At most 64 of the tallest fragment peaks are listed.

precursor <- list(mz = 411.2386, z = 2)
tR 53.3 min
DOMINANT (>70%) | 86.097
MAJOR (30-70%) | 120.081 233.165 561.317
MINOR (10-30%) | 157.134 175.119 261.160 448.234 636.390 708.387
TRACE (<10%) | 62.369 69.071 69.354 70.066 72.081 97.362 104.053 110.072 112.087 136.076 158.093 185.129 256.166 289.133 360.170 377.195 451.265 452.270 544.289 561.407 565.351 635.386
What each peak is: 175.119 [y1], 377.195 [y3], 448.234 [y4], 561.317 [y5], 708.387 [y6], 261.160 [b2], 158.093 [y1-NH3], 289.133 [y2-NH3], 360.170 [y3-NH3], 544.289 [y5-NH3], 233.165 [a2], 157.134 [LA-CO internal], 185.129 [LA internal], 256.166 [LAA internal], 86.097 [imm. L/I], 104.053 [imm. M], 112.087 [imm. R-NH3], 120.081 [imm. F]
Rank 1: IFLAAMR
Assignment confidence: confident
Explained intensity: 89% | Cleavages seen: 5 of 6 | Source protein: HTH-type transcriptional regulator BetI (betI, A1B399) | Taxon: Paracoccus denitrificans | Precursor neutral mass: 820.463 Da | Order not fixed by the main ion series: A5-M6

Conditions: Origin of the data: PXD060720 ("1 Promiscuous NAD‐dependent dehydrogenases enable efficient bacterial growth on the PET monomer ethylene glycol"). Taxonomy: Paracoccus denitrificans SD1. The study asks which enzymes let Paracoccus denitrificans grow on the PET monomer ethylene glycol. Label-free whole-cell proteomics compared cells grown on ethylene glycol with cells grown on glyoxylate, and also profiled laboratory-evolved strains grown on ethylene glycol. Sample details: material: cells. Proteins were digested with trypsin. Tandem mass spectra were obtained on Orbitrap Exploris 480 by means of HCD fragmentation.